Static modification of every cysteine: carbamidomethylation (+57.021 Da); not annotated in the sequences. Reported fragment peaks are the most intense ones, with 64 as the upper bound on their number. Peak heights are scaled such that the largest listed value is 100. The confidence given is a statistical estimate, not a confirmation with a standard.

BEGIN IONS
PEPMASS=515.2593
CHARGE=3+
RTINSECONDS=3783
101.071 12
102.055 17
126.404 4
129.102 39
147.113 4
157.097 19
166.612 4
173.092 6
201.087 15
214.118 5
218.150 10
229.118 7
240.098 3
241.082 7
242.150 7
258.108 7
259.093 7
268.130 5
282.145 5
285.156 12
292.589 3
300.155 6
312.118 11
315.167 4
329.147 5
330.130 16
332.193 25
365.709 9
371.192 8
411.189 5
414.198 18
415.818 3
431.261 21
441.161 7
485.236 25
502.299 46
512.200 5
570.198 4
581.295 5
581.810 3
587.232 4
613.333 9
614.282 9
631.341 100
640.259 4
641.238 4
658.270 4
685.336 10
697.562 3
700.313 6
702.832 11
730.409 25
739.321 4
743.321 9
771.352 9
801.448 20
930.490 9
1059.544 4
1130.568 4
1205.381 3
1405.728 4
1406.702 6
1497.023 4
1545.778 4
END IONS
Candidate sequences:
1) [+43.0058]-LQEAEEAVEAVNAK: almost certain
Mods: carbamylation on the N-terminus
Elemental formula: C64H106N18O26
Precursor mass error: +2.3 ppm
Intensity explained: 82%
Species: Homo sapiens
Neutral mass: 1542.756 Da
Ions assigned:
147.11	y1
218.15	y2
332.19	y3
431.26	y4
502.30	y5
631.34	y6
730.41	y7
365.71	y7++
801.45	y8
930.49	y9
1130.57	y11
157.10	b1
285.16	b2
414.20	b3
485.24	b4
614.28	b5
743.32	b6
315.17	y3-NH3
613.33	y6-H2O
685.34	y13-H2O++
268.13	b2-NH3
129.10	a1
173.09	int EA-CO
201.09	int EA
214.12	int VN
229.12	int VE
240.10	int QE-H2O
241.08	int EE-H2O
258.11	int QE
259.09	int EE
282.15	int EAV-H2O
300.16	int EAV
312.12	int EAE-H2O
329.15	int QEA
330.13	int EAE
371.19	int AVEA
101.07	immonium Q
102.06	immonium E

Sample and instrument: The sample comes from Homo sapiens. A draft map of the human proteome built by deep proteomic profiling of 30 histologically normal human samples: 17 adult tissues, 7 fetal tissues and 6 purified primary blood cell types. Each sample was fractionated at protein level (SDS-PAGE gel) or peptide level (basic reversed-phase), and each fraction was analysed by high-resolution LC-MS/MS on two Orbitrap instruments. The sample: clinical group: histologically normal; time: adult; material: heart; extract: basic reversed-phase peptide fractionation; method: basic reversed-phase fractionation, LTQ Orbitrap Velos; fraction: 09. Enzyme used for proteolysis: trypsin. Fragmentation was carried out by HCD.